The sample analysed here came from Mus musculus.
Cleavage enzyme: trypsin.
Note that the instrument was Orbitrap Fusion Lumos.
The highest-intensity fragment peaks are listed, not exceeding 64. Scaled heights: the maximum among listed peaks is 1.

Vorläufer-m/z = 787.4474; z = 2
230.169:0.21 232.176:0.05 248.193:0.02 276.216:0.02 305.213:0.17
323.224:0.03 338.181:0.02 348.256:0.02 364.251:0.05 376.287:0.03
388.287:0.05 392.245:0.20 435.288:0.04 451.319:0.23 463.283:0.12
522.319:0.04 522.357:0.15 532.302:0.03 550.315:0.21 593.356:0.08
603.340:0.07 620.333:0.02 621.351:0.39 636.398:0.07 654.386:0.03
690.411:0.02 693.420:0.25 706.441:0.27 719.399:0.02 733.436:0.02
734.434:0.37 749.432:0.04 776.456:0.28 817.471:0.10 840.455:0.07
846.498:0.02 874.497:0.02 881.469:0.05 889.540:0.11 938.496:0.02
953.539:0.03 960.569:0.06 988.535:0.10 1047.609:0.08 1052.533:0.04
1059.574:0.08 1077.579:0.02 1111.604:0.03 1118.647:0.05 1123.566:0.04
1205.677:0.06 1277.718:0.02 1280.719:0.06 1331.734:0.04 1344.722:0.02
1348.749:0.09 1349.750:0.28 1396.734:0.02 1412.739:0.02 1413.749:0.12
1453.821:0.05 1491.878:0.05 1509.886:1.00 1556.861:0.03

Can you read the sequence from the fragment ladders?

The precursor ion at m/z 787.4474 carries charge 2+, so its neutral mass is 1572.880 Da.

Start at 19.018 (water plus a proton) and follow the y series from the C-terminus:
y1 451.319: +432.301 = K(+304.21)
y2 522.357: +71.038 = A
y3 636.398: +114.041 = N
y4 693.420: +57.022 = G
y5 840.455: +147.035 = M(+15.99)
y6 953.539: +113.084 = L/I
y8 1111.604: +158.065 = possibly A + S, or G + T (order not shown)
MH+ - last y ion: 462.28 = possibly A + S, or G + T, after taking off the terminal +304.21 (order not shown)

The b series goes from the N-terminus, and its starting value is a proton (1.007):
b1 392.245: +391.238 = S with the terminal +304.21
b2 463.283: +71.038 = A
b3 550.315: +87.032 = S
b4 621.351: +71.036 = A
b5 734.434: +113.083 = L/I
b6 881.469: +147.035 = M(+15.99)
b7 938.496: +57.027 = G
b8 1052.533: +114.037 = N
b9 1123.566: +71.033 = A
MH+ - H2O - last b ion: 432.31 = K(+304.21)

With a calculated mass of 1572.879 Da, [TMTpro]-SASAIM[Oxidation]GNAK[TMTpro] is the matched peptide. The masses do not tell L from I, so that choice is not read from the ladders.

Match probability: 99%
Interpreted peaks: intact tag (305.213), a1 (364.251), b1 (392.245), a2 (435.288), y1 (451.319), b2 (463.283), a3 (522.319), y2 (522.357), b3-H2O (532.302), b3 (550.315), a4 (593.356), b4-H2O (603.340), b4 (621.351), y3 (636.398), y4 (693.420), a5 (706.441), b5 (734.434), y5-CH4SO (776.456), b6-CH4SO (817.471), y5 (840.455), b7-CH4SO (874.497), b6 (881.469), y6-CH4SO (889.540), b7 (938.496), y6 (953.539), b8-CH4SO (988.535), y8-CH4SO (1047.609), b8 (1052.533), b9-CH4SO (1059.574), y8 (1111.604), y9-CH4SO (1118.647), b9 (1123.566)